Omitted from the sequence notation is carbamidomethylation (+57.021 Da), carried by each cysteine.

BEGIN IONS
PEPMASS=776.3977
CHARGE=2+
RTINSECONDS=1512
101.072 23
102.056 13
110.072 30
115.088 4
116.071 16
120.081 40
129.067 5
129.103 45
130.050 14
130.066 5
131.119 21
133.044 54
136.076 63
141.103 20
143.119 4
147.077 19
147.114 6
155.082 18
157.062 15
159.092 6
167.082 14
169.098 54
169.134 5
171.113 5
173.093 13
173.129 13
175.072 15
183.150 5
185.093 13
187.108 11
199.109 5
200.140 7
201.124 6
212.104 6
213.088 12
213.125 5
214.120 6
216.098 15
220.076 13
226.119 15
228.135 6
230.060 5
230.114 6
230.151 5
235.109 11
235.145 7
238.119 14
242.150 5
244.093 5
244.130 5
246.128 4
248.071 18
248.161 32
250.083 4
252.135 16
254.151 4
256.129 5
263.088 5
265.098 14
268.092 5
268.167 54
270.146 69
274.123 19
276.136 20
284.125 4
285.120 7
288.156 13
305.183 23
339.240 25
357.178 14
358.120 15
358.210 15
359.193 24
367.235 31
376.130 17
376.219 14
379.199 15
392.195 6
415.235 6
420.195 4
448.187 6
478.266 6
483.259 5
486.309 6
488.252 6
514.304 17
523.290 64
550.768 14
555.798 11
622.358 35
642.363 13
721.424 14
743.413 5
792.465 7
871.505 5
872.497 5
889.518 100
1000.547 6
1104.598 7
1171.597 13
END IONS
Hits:
1) SSLCSQPAVVFQTK - 0.99
Calculated monoisotopic mass: 1550.7763 Da
Backbone bonds with an ion: 11 of 13
Precursor neutral mass: 1550.781 Da
Fragment ions: y1 +K = 147.114; y2 +T = 248.161; y3 +Q = 376.219; y4 +F = 523.290; y5 +V = 622.358; y6 +V = 721.424; y7 +A = 792.465; y8 +P = 889.518; y10 +SQ = 1104.598; b2 +SS = 175.072; b3 +L = 288.156; b4 +C = 448.187; y1-H2O = 129.103; y2-H2O = 230.151; y3-H2O = 358.210; y3-NH3 = 359.193; y8-H2O = 871.505; y8-NH3 = 872.497; y9-NH3 = 1000.547; b2-H2O = 157.062; b3-H2O = 270.146; a2 = 147.077; a4 = 420.195; PAV internal = 268.167; CSQ-H2O internal = 358.120; PAVV internal = 367.235; CSQ internal = 376.130; PAVVF internal = 514.304; PAVVFQ internal = 642.363; imm(Q) = 101.072; imm(F) = 120.081; imm(C(cam)) = 133.044

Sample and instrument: This sample is of Homo sapiens origin. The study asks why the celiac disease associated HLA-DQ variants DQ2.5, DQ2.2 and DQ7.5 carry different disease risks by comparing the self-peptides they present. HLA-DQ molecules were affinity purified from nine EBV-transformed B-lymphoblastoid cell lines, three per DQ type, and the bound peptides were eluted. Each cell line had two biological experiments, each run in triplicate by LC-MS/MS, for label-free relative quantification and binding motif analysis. The sample: strain: EBV-transformed B-lymphoblastoid cell line; material: cells; medium: RPMI with 10% fetal calf serum; extract: HLA-DQ bound peptides, anti-DQ affinity purification and acid elution; method: nano-LC C18, Q Exactive data-dependent acquisition, positive mode. Fragmentation method: HCD.